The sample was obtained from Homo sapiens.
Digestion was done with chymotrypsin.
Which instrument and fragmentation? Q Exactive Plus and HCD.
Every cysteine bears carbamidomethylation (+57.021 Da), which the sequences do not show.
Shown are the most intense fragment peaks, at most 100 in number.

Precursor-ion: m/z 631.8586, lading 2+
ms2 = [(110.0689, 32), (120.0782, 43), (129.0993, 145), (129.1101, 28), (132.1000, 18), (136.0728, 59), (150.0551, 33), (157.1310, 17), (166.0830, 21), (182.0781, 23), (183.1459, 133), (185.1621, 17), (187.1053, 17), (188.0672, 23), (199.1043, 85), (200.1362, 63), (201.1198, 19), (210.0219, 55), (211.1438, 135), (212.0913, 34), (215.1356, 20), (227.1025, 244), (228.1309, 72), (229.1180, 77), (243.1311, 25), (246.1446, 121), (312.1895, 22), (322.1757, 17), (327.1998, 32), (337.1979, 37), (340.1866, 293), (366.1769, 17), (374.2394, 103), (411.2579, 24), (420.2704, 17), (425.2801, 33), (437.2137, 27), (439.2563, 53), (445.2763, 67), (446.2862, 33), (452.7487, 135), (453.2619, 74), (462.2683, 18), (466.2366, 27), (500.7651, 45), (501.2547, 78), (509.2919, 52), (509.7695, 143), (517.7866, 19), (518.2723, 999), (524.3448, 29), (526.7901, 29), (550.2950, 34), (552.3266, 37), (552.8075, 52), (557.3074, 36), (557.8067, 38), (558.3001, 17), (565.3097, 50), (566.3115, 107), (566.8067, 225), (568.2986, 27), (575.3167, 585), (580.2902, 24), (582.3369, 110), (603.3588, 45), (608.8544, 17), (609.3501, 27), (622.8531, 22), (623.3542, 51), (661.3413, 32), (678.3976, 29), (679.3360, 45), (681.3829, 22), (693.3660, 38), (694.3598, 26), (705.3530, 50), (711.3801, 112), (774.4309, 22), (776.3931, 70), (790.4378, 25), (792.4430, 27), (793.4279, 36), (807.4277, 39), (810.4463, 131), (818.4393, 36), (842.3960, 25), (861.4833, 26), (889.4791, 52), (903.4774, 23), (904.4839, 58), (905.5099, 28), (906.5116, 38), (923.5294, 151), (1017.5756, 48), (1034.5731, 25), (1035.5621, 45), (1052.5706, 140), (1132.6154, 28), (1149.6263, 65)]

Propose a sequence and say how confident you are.
LPELVEHAKNL
Chance of being right: 0.99
Could also be: none

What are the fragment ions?
132.1000 -> y1 | 246.1446 -> y2 | 374.2394 -> y3 | 445.2763 -> y4 | 582.3369 -> y5 | 711.3801 -> y6 | 810.4463 -> y7 | 923.5294 -> y8 | 462.2683 -> y8(2+) | 1052.5706 -> y9 | 526.7901 -> y9(2+) | 1149.6263 -> y10 | 575.3167 -> y10(2+) | 211.1438 -> b2 | 340.1866 -> b3 | 681.3829 -> b6 | 818.4393 -> b7 | 889.4791 -> b8 | 1017.5756 -> b9 | 509.2919 -> b9(2+) | 566.3115 -> b10(2+) | 229.1180 -> y2-17 | 565.3097 -> y5-17 | 693.3660 -> y6-18 | 792.4430 -> y7-18 | 906.5116 -> y8-17 | 517.7866 -> y9-18(2+) | 518.2723 -> y9-17(2+) | 566.8067 -> y10-17(2+) | 322.1757 -> b3-18 | 557.3074 -> b10-18(2+) | 312.1895 -> a3 | 861.4833 -> a8 | 622.8531 -> prec-18(2+) | 227.1025 -> internal PE | 337.1979 -> internal HAK | 366.1769 -> internal VEH | 437.2137 -> internal VEHA | 439.2563 -> internal PELV | 568.2986 -> internal PELVE | 705.3530 -> internal PELVEH | 110.0689 -> H immonium | 557.8067 -> b10-18(2+)+i